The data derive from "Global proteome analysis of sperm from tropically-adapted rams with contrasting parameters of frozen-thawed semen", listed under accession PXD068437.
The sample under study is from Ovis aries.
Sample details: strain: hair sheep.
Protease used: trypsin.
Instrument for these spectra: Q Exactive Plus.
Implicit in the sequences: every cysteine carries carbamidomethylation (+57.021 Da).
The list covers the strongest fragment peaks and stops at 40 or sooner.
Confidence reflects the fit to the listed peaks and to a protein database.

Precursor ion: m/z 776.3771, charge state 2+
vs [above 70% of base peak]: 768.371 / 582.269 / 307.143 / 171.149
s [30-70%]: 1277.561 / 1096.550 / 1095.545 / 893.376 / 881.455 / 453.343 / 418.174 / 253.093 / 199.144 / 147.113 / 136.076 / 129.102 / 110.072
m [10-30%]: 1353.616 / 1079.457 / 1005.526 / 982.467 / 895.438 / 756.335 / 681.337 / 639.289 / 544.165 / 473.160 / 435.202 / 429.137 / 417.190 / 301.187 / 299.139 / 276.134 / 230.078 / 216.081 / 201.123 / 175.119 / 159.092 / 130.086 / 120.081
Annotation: 147.113 is y1 +K, 307.143 is y2 +C, 435.202 is y3 +Q, 582.269 is y4 +F, 681.337 is y5 +V, 768.371 is y6 +S, 881.455 is y7 +I, 1353.616 is y11, 199.144 is b2 +VV, 129.102 is y1-H2O, 130.086 is y1-NH3, 417.190 is y3-H2O, 418.174 is y3-NH3, 171.149 is a2, 201.123 is internal IS, 230.078 is internal DN, 276.134 is internal FQ, 473.160 is internal DNNE, 120.081 is imm. F
Leading candidate: VVDNNEISVFQCK 99%
Modified residues: only the fixed ones | Explained intensity: 56% | Bond coverage: 8 of 12 | Termini: one end was not made by the enzyme | Order not fixed by the main ion series: D3-E6